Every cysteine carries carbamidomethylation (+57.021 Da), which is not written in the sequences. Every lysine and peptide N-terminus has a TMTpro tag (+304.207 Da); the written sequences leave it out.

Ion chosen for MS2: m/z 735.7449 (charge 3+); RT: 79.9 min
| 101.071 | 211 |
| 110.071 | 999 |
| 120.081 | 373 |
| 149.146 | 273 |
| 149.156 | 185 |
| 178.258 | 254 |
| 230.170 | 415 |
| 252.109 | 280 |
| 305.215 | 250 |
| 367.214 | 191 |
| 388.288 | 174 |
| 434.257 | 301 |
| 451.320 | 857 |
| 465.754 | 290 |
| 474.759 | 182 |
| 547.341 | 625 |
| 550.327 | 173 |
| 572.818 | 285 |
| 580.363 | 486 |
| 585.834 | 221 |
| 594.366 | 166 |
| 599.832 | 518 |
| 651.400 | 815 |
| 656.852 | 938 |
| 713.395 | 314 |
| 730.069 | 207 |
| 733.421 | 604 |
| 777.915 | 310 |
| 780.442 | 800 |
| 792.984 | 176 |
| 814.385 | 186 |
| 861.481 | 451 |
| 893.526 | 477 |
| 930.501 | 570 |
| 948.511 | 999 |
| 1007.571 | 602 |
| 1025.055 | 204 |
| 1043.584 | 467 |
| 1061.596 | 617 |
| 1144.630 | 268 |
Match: ELWQSIHNLEAEK, 0.99
Mods: only the fixed ones
Chemical formula: C87[13C]14H159N21[15N]4O29
Monoisotopic mass: 2204.2087 Da
Intensity explained: 79%
Bonds covered: 12 of 12
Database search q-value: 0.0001
Protein match: Troponin T, cardiac muscle (Tnnt2, P50752)
Residues: 248-260
Neutral mass: 2204.213 Da
Fragment matches: 451.320 (y1); 580.363 (y2); 651.400 (y3); 780.442 (y4); 893.526 (y5); 1007.571 (y6); 1144.630 (y7); 572.818 (y7 2+); 434.257 (b1); 547.341 (b2); 733.421 (b3); 861.481 (b4); 948.511 (b5); 1061.596 (b6); 599.832 (b7 2+); 656.852 (b8 2+); 713.395 (b9 2+); 777.915 (b10 2+); 930.501 (b5-H2O); 1043.584 (b6-H2O); 730.069 (prec-NH3 3+); 252.109 (internal HN); 101.071 (Imm-Q); 110.071 (Imm-H); 305.215 (intact tag)

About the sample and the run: The biological source of the sample is Mus musculus. The sample: material: heart. Enzyme used for proteolysis: trypsin. Note that the data were acquired on Orbitrap Fusion Lumos with HCD fragmentation.